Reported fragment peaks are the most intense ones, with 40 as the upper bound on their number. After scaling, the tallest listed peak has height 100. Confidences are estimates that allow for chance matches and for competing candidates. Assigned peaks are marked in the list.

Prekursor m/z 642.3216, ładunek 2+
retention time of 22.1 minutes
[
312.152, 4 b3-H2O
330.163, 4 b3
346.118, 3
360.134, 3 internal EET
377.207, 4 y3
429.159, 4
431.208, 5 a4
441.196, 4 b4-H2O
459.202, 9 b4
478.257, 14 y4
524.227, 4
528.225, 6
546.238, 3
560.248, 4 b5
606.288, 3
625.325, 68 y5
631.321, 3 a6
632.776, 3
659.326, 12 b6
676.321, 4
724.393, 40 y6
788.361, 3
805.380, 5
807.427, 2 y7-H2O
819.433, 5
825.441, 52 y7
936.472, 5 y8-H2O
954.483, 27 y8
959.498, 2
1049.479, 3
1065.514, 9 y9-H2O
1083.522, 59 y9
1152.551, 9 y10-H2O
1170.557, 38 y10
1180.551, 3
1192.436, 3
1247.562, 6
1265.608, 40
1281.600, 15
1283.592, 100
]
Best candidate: ISEETVFTTTR
Chance of being right: 99%
Not ruled out: nothing close
Modified residues: none | Calculated monoisotopic mass: 1282.6405 Da | Matched intensity: 64% | Bonds covered: 8 of 10 | From protein: Clathrin heavy chain (PDIGIT_LOCUS14676, A0A9W4XRF2) | Position in protein: 306-316 | Observed mass: 1282.629 Da

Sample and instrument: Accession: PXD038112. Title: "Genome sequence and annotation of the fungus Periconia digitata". The origin of the sample is Periconia digitata. Recorded for this sample: strain: Y3 (CNCM I-4278); material: mycelium. Proteins were subjected to digestion with trypsin. Note that the instrument was timsTOF Pro.